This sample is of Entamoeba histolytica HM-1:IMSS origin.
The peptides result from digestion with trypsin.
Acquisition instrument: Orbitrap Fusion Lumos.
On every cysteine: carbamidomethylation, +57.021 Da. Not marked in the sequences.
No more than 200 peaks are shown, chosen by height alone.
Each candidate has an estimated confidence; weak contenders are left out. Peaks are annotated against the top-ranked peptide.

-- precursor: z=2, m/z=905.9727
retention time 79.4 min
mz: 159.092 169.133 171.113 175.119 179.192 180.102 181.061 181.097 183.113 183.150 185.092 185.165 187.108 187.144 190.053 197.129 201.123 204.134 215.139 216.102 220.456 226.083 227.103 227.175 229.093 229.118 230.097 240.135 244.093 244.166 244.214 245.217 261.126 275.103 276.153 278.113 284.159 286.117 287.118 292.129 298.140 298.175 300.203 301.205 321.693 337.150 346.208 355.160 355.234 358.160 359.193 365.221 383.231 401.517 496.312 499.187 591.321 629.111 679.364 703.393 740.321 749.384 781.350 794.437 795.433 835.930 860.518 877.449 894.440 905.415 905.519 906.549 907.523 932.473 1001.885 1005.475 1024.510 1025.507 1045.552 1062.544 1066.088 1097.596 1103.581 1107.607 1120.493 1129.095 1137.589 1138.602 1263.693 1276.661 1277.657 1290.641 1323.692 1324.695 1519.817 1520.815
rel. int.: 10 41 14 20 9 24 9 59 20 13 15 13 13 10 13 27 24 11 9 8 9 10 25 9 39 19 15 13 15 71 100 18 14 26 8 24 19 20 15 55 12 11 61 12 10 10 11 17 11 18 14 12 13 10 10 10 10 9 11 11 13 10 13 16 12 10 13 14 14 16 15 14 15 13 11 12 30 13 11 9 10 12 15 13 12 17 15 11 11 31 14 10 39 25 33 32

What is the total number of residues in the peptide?
15 residues in total.

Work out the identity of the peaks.
244.17: y2
275.10: b2-NH3
284.16: int(PVS)
292.13: b2
359.19: y3
383.23: int(PVSV)
496.31: int(PVSVL)
749.38: y6
877.45: y7
1024.51: y8
1025.51: y8 13C
1137.59: y9
1138.60: y9 13C
1323.69: y11
1324.70: y11 13C
1519.82: y13
1520.82: y13 13C

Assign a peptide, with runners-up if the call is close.
1) YQPVSVLFQQYVDPK | 99%